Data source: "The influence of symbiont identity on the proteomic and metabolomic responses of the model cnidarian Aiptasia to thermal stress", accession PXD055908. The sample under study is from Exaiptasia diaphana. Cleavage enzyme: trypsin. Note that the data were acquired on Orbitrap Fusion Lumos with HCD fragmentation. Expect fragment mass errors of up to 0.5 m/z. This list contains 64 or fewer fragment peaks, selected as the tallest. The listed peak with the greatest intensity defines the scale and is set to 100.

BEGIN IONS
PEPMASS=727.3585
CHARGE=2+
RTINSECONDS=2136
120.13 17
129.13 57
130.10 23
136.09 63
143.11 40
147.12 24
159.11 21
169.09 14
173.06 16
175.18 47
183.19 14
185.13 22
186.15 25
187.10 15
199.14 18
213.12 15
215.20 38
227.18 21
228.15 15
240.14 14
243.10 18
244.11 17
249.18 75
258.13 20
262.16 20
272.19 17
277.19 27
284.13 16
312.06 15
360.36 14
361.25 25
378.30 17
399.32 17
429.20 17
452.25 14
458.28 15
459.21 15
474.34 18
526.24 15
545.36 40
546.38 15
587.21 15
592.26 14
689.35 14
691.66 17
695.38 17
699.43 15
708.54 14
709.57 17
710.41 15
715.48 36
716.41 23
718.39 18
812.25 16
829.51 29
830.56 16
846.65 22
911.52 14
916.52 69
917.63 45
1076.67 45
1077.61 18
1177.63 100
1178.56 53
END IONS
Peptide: YITC(cam)SNGIAIADR
Confidence: 0.99
Modified residues: carbamidomethylation on C4 | Formula: C61H100N18O21S | Theoretical neutral mass: 1452.7031 Da | Cleavages seen: 9 of 12 | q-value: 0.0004 | Species: Exaiptasia diaphana
Fragment annotation:
y1: 175.18
a2: 249.18
y2-H2O: 272.19
b2: 277.19
y3: 361.25
b3: 378.30
y4: 474.34
y5: 545.36
y5 iso1: 546.38
y7: 715.48
parent-H2O^2+: 718.39
y8: 829.51
y8 iso1: 830.56
y9: 916.52
y9 iso1: 917.63
y10: 1076.67
y10 iso1: 1077.61
y11: 1177.63
y11 iso1: 1178.56